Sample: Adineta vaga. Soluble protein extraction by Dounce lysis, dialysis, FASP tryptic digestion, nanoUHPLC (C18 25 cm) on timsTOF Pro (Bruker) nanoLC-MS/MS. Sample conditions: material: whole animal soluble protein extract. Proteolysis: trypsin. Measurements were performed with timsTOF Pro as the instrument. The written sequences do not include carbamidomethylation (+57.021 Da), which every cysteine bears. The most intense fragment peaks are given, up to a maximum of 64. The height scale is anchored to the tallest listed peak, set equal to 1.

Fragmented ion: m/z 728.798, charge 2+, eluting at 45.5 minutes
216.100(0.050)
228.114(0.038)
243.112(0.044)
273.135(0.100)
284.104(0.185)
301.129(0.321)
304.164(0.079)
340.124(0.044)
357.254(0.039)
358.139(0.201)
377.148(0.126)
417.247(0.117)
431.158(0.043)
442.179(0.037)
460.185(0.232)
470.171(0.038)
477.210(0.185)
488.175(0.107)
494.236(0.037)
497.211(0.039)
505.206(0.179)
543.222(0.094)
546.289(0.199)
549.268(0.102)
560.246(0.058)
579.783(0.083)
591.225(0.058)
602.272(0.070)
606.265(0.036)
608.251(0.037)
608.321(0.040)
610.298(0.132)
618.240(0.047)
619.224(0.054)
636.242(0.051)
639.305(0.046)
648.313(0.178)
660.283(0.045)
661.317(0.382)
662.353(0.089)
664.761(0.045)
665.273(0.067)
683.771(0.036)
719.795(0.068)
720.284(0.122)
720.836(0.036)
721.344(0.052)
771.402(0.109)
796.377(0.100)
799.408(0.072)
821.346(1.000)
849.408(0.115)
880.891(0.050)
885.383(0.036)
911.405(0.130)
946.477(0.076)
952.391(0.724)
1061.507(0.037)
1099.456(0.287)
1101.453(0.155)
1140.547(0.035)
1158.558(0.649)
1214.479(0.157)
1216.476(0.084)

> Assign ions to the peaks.
- b3, 243.112
- y2, 304.164
- b4-H2O, 340.124
- b4, 358.139
- internal NDF, 377.148
- y3, 417.247
- a5, 477.210
- b5-NH3, 488.175
- b5, 505.206
- y4, 546.289
- a6, 608.251
- b6-H2O, 618.240
- b6-NH3, 619.224
- b6, 636.242
- y5, 661.317
- y10++, 664.761
- prec-H2O++, 719.795
- prec-NH3++, 720.284
- y6, 821.346
- y7, 952.391
- y8, 1099.456
- y9, 1214.479

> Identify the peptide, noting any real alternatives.
GANDFMCDEIER (99%)

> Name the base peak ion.
The peak at m/z 821.346 is y6: the last 6 residues (CDEIER), charge 1+.

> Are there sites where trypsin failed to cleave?
No, none.

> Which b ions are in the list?
b3, b4, b5 and b6.